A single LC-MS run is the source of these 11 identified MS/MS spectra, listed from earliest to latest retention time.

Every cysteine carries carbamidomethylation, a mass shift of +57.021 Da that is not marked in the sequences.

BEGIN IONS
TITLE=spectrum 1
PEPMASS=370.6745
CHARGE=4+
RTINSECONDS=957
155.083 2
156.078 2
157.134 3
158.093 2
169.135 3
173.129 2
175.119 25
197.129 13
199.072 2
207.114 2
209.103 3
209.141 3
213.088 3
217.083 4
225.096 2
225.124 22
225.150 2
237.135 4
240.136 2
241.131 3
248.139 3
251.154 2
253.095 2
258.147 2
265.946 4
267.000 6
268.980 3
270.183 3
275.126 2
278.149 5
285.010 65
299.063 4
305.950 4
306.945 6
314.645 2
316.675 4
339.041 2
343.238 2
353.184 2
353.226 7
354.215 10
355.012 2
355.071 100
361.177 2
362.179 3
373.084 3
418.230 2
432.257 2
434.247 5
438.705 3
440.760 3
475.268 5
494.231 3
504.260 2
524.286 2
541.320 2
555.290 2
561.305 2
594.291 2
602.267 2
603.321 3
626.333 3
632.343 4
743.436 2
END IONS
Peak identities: y3 +REK at 432.257; y4 +E at 561.305; y5 +A at 632.343; y5++ at 316.675; y7++ +DE at 438.705; y2-H2O at 258.147; y8-NH3++ at 494.231; y10-NH3++ at 602.267
Suggested sequence: MKSEQDEAEREK, 0.90
Theoretical neutral mass: 1478.6671 Da; Matched intensity: 6%; Bond coverage: 4 of 11; Residues whose order the peaks leave open: M1-Q5, D6-E7, R10-K12

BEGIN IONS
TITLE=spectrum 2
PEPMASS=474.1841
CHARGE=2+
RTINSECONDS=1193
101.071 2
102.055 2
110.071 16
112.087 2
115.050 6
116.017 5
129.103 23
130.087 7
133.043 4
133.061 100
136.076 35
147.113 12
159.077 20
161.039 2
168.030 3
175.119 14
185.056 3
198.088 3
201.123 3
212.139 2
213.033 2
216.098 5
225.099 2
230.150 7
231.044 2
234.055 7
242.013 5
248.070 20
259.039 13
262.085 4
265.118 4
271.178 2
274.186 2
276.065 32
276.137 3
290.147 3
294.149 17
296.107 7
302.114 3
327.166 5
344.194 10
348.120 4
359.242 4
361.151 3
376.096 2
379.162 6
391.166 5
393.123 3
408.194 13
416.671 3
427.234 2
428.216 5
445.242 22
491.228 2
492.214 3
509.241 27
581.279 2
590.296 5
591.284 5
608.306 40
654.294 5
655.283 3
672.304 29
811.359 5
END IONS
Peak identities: y1 +K at 147.113; y2 +M(+15.99) at 294.149; y3 +N at 408.194; y4 +T at 509.241; y5 +Y at 672.304; y6++ +C at 416.671; b2 +DC at 276.065; y1-H2O at 129.103; y1-NH3 at 130.087; y2-CH4SO at 230.150; y2-H2O at 276.137; y3-CH4SO at 344.194; y3-NH3 at 391.166; y4-CH4SO at 445.242; y4-H2O at 491.228; y4-NH3 at 492.214; y5-CH4SO at 608.306; y5-H2O at 654.294; y5-NH3 at 655.283; a2 at 248.070; internal YTN-H2O at 361.151; internal YTN at 379.162; C(cam) immonium at 133.043; Y immonium at 136.076
Suggested sequence: DCYTNM(+15.99)K, 0.99
Theoretical neutral mass: 946.3525 Da; Matched intensity: 54%; Bond coverage: 6 of 6; Residues whose order the peaks leave open: none

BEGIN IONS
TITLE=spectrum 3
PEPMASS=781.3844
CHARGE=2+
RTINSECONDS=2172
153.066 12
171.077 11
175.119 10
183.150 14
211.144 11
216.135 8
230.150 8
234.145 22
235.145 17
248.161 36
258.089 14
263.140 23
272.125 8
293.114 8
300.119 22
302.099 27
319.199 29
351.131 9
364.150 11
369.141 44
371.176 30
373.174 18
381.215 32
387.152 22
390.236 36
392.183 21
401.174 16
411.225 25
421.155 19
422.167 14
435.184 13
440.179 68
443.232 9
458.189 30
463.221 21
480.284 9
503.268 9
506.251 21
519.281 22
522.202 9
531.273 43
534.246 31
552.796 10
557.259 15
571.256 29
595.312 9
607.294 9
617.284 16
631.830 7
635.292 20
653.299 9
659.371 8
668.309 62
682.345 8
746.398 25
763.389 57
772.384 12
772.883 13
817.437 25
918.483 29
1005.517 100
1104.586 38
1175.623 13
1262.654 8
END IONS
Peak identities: y1 +R at 175.119; y4 +PQM at 531.273; y5 +K at 659.371; y6 +S at 746.398; y7 +A at 817.437; y8 +T at 918.483; y9 +S at 1005.517; y10 +V at 1104.586; y10++ at 552.796; y11 +A at 1175.623; y12 +S at 1262.654; y12++ at 631.830; b2 +(+42.01)-AG at 171.077; b3 +E at 300.119; b4 +S at 387.152; b5 +A at 458.189; b6 +V at 557.259; b2-H2O at 153.066; b4-H2O at 369.141; b5-H2O at 440.179; a3 at 272.125; parent-H2O++ at 772.384; internal SK at 216.135; parent-H2O++ 13C at 772.883
Suggested sequence: (+42.01)-AGESAVSTASKPQMR, 0.99
Theoretical neutral mass: 1560.7566 Da; Matched intensity: 42%; Bond coverage: 11 of 14; Residues whose order the peaks leave open: A1-G2, P12-M14

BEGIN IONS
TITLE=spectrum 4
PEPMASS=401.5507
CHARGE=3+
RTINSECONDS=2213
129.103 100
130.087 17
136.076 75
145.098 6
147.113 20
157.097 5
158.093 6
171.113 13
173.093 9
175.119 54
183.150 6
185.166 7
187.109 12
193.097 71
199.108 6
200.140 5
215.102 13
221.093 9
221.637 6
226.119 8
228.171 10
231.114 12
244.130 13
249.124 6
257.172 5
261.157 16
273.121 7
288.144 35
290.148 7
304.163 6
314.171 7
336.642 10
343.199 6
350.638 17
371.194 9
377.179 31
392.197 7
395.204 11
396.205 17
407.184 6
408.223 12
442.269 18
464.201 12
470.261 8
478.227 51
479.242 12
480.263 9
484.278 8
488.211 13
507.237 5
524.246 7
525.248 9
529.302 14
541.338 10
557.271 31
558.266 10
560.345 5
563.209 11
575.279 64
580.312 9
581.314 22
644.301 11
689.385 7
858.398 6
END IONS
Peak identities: y1 +R at 175.119; y2 +D at 290.148; y3 +S at 377.179; y4 +T at 478.227; y5 +P at 575.279; y5++ at 288.144; b2 +VK at 228.171; b4 +VD at 442.269; b4++ at 221.637; b5 +V at 541.338; y1-NH3 at 158.093; y2-NH3 at 273.121; y5-H2O at 557.271; y6-H2O at 644.301; y8-H2O at 858.398; y9-H2O++ at 479.242; internal VDV at 314.171; internal KVD at 343.199
Suggested sequence: VKVDVSPTSDR, 0.99
Theoretical neutral mass: 1201.6303 Da; Matched intensity: 35%; Bond coverage: 8 of 10; Residues whose order the peaks leave open: V1-K2, V3-D4

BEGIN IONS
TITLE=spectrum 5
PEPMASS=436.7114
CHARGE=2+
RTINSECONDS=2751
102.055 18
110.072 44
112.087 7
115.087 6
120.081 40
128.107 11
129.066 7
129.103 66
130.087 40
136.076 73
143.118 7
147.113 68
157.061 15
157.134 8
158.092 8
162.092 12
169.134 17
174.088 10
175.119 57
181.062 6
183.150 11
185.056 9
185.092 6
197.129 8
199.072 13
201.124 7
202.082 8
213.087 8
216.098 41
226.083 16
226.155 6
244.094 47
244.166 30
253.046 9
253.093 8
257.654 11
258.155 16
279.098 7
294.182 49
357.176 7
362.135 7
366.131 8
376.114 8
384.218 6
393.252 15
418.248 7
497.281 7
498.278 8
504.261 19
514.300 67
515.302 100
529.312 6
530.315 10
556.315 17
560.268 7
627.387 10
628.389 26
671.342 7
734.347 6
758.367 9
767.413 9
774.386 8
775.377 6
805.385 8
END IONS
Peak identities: y1 +K at 147.113; y2 +F at 294.182; y3 +V at 393.252; y4 +Y at 556.315; y5 +D at 671.342; y6 +S at 758.367; b2 +NS at 202.082; y1-H2O at 129.103; y1-NH3 at 130.087; b2-NH3 at 185.056; a2 at 174.088; internal SDY at 366.131; F immonium at 120.081; Y immonium at 136.076
Suggested sequence: NSDYVFK, 0.99
Theoretical neutral mass: 871.4076 Da; Matched intensity: 34%; Bond coverage: 6 of 6; Residues whose order the peaks leave open: none

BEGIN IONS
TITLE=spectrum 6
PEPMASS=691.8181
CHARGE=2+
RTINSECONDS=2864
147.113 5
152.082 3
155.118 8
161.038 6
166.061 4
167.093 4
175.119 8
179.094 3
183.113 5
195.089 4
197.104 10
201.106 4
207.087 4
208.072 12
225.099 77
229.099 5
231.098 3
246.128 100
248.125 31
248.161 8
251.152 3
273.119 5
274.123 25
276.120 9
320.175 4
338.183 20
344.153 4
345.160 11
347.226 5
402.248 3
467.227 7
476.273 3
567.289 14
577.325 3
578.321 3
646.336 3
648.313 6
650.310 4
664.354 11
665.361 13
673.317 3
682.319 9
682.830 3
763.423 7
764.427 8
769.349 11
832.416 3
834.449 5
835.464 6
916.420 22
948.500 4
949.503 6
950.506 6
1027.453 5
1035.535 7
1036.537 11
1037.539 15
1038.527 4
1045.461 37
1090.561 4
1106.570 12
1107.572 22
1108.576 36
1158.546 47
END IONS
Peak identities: y1 +R at 175.119; y4 +TQY at 567.289; y5 +D at 682.319; y6 +S at 769.349; y7 +F at 916.420; y9 +LE at 1158.546; y10++ +H at 648.313; b2 +SH at 225.099; b3 +L at 338.183; b4 +E at 467.227; b9 at 1045.461; b2-H2O at 207.087; b3-H2O at 320.175; b9-H2O at 1027.453; a2 at 197.104
Suggested sequence: SHLEFSDTQYR, 0.90
Theoretical neutral mass: 1381.6262 Da; Matched intensity: 37%; Bond coverage: 9 of 10; Residues whose order the peaks leave open: T8-Q9
Probable co-eluting peptide: CIASNAVSTEVTK [z=2] - y1 at 147.113; y2 at 248.161; b2 at 274.123; b3 at 345.160; y4 at 476.273; y6 at 664.354; y7 at 763.423; y9 at 948.500; y10 at 1035.535; y11 at 1106.570

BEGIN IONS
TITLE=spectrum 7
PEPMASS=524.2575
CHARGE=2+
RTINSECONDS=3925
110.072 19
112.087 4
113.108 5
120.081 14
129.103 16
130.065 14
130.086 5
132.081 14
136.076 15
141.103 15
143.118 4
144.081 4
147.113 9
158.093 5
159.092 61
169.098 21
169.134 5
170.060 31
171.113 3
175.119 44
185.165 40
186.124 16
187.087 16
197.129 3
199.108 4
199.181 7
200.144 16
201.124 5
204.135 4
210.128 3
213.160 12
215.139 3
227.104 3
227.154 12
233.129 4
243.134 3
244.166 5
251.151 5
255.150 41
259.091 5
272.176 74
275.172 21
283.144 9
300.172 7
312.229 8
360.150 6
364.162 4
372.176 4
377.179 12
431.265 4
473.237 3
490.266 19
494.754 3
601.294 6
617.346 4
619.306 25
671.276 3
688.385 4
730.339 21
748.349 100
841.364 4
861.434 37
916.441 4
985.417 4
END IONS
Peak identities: y1 +R at 175.119; y3 +SD at 377.179; y4 +L at 490.266; y5 +E at 619.306; y6 +E at 748.349; y7 +I at 861.434; b2 +WI at 300.172; y1-NH3 at 158.093; y3-NH3 at 360.150; y4-NH3 at 473.237; y5-H2O at 601.294; y6-H2O at 730.339; a2 at 272.176; internal LS at 201.124; internal IE-CO at 215.139; internal IE at 243.134; internal EE at 259.091; internal IEE at 372.176; R-NH3 immonium at 112.087; W immonium at 159.092
Suggested sequence: WIEELSDR, 0.99
Theoretical neutral mass: 1046.5033 Da; Matched intensity: 49%; Bond coverage: 6 of 7; Residues whose order the peaks leave open: S6-D7

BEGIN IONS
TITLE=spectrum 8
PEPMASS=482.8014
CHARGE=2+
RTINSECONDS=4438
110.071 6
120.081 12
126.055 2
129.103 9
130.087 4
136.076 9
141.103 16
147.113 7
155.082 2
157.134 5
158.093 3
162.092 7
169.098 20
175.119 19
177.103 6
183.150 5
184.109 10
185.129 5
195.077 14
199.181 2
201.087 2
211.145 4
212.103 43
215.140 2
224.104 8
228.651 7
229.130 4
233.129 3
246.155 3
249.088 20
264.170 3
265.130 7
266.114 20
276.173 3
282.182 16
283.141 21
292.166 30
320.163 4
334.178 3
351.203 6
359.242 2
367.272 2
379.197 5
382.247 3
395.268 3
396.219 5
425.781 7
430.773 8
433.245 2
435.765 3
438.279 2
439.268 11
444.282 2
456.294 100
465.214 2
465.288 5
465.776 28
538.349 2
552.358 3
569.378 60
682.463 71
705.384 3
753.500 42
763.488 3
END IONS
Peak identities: y1 +R at 175.119; y2 +A at 246.155; y3 +I at 359.242; y4 +P at 456.294; y4++ at 228.651; y5 +L at 569.378; y6 +I at 682.463; y7 +A at 753.500; y8++ +P at 425.781; b2 +NP at 212.103; b3 +A at 283.141; y1-NH3 at 158.093; y2-NH3 at 229.130; y4-NH3 at 439.268; b2-NH3 at 195.077; b3-H2O at 265.130; b3-NH3 at 266.114; b4-NH3 at 379.197; a2 at 184.109; internal PA-CO at 141.103; internal AI-CO at 157.134; internal PA at 169.098; internal LP-CO at 183.150; internal AI at 185.129; internal LP at 211.145; internal PAI at 282.182; internal PAIL at 395.268
Suggested sequence: NPAILPIAR, 0.99
Theoretical neutral mass: 963.5866 Da; Matched intensity: 70%; Bond coverage: 8 of 8; Residues whose order the peaks leave open: none

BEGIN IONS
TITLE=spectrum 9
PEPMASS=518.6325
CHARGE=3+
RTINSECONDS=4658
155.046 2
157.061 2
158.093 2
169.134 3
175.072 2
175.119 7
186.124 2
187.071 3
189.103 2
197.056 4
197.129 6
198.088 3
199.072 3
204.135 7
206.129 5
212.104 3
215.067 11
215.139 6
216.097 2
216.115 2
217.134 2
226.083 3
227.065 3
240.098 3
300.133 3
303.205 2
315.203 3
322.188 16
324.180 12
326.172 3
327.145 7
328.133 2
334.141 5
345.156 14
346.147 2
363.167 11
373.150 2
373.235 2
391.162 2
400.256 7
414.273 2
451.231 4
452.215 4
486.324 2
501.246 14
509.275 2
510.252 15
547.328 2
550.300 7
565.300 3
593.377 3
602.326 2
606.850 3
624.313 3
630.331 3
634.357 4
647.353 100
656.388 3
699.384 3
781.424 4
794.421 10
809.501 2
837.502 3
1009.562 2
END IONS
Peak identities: y2 +GK at 204.135; y3 +V at 303.205; y6 +NAN at 602.326; y7 +P at 699.384; y10++ +RPF at 550.300; y11++ +L at 606.850; y12++ +V at 656.388; y2-H2O at 186.124; b5-H2O at 593.377; b7-H2O at 837.502; a2 at 215.139
Suggested sequence: ELVLRPFPNANVGK, 0.90
Theoretical neutral mass: 1552.8726 Da; Matched intensity: 11%; Bond coverage: 7 of 13; Residues whose order the peaks leave open: E1-L2, R5-F7, N9-N11, G13-K14

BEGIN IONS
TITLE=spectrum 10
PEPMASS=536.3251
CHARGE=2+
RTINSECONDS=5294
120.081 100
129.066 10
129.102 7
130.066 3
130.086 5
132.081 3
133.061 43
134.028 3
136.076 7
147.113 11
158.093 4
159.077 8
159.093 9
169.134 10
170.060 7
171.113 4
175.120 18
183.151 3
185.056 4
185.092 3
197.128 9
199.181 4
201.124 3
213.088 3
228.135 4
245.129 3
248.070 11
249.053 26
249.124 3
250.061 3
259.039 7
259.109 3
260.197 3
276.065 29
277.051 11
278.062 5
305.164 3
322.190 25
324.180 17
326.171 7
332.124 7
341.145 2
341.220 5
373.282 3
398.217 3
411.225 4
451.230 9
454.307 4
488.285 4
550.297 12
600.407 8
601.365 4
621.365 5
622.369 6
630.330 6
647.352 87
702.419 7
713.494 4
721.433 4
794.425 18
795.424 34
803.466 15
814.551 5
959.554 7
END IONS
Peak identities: y1 +K at 147.113; y2 +I at 260.197; y3 +L at 373.282; y5 +VQ at 600.407; y6 +I at 713.494; b2 +GA at 129.066; y1-H2O at 129.102; y1-NH3 at 130.086; b4-H2O at 341.145; b8-NH3 at 795.424
Suggested sequence: GAETIVQLIK, 0.85
Theoretical neutral mass: 1070.6336 Da; Matched intensity: 12%; Bond coverage: 6 of 9; Residues whose order the peaks leave open: G1-A2, E3-T4, V6-Q7
Probable co-eluting peptide: DCFPVEFR [z=2] - y1 at 175.120; b2 at 276.065; y2 at 322.190; y3 at 451.230; y4 at 550.297; y5 at 647.352; y6 at 794.425

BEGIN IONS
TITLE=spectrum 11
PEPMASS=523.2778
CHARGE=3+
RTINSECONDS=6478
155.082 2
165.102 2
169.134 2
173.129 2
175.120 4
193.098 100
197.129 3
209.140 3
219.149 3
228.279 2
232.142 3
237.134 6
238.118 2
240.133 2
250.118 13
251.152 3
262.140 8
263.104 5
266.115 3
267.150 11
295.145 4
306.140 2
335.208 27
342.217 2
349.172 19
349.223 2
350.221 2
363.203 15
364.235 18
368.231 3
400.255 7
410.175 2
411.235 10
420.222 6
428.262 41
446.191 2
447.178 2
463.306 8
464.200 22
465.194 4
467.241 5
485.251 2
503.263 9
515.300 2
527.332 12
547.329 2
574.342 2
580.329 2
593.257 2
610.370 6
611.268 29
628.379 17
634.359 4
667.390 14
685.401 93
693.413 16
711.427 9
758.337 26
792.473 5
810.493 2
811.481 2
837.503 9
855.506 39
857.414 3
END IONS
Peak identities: y2 +DK at 262.140; y3 +S at 349.172; y4 +D at 464.200; y5 +F at 611.268; y5++ at 306.140; y6 +F at 758.337; y7 +V at 857.414; b3 +LLH at 364.235; b4 +V at 463.306; b5 +F at 610.370; b6 +T at 711.427; b7 +V at 810.493; y4-H2O at 446.191; y4-NH3 at 447.178; y5-H2O at 593.257; b6-H2O at 693.413; b7-H2O at 792.473; internal LHV at 350.221; internal FFD at 410.175; internal HVFT at 485.251
Suggested sequence: LLHVFTVFFDSDK, 0.99
Theoretical neutral mass: 1566.8082 Da; Matched intensity: 27%; Bond coverage: 9 of 12; Residues whose order the peaks leave open: L1-H3, D12-K13

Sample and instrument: The sample was obtained from Bombyx mori. Protein cleavage by trypsin. Data were collected with HCD fragmentation on Orbitrap Exploris 480.